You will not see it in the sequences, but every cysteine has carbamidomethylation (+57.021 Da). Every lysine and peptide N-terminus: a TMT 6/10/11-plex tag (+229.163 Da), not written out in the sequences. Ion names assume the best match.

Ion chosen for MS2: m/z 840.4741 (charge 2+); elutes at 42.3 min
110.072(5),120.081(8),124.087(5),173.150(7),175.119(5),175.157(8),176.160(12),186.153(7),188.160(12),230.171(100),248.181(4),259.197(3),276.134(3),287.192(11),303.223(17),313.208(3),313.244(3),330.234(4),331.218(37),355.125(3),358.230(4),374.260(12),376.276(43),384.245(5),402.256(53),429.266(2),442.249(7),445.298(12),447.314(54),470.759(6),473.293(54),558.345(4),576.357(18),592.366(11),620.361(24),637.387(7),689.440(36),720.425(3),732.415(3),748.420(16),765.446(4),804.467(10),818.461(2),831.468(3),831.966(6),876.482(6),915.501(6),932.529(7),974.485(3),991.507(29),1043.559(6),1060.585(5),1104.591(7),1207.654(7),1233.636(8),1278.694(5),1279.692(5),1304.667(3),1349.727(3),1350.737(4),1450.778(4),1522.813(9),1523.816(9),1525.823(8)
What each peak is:
* 120.081 = imm. F
* 230.171 = cleaved tag
* 276.134 = internal FQ
* 303.223 = a1
* 331.218 = b1
* 374.260 = a2
* 376.276 = y1
* 384.245 = b2-H2O
* 402.256 = b2
* 445.298 = a3
* 447.314 = y2
* 473.293 = b3
* 558.345 = y3-H2O
* 576.357 = y3
* 592.366 = a4
* 620.361 = b4
* 689.440 = y4
* 720.425 = a5
* 748.420 = b5
* 804.467 = y5
* 831.468 = p-H2O²⁺
* 831.966 = p-NH3²⁺
* 876.482 = b6
* 915.501 = y6-NH3
* 932.529 = y6
* 974.485 = b7-NH3
* 991.507 = b7
* 1043.559 = y7-NH3
* 1060.585 = y7
* 1104.591 = b8
* 1207.654 = y8
* 1233.636 = b9
* 1278.694 = y9
* 1279.692 = y9+i
* 1304.667 = b10
* 1349.727 = y10
* 1350.737 = y10+i
Likeliest peptide: TAAFQQDLEAK
P(correct): 0.99
Modifications: only the fixed ones | Molecular formula: C69[13C]8H124N16[15N]2O23 | Precursor error: +2.4 ppm | Taxon: Mus musculus | Neutral mass: 1678.934 Da | Order not fixed by the main ion series: none

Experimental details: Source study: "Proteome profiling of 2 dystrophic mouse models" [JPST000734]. In terms of species, the sample is from Mus musculus. Recorded for this sample: strain: C57BL/6 background; material: tibialis anterior muscle; health: mixed: healthy and Duchenne muscular dystrophy models; time: 16 weeks of age; multiplexed genotypes: wild type, mdx, mdx52 (3 mice each); fraction: IEF fraction 46. Proteolysis was carried out with trypsin. Spectra from Q Exactive, fragmentation method HCD.